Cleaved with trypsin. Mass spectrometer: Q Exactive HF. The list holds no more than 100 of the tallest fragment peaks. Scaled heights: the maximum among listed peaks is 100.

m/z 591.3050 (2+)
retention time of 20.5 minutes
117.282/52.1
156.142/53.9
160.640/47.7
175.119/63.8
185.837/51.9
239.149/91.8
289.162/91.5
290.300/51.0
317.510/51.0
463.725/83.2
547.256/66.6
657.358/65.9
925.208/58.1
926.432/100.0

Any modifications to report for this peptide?
No, nothing to report.

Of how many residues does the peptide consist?
9 residues long.

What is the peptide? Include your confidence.
VRHLEEENR
Reliability: confident

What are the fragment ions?
175.119 y1 +R
289.162 y2 +N
547.256 y4 +EE
926.432 y7 +HLE
463.725 y7^2+
239.149 b2-NH3

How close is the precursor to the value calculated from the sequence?
That is an error of +0.5 ppm, since the calculated m/z is 591.3047.

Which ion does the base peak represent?
The peak at m/z 926.432 is the ion y7, which here means the last 7 residues (HLEEENR), charge 1+.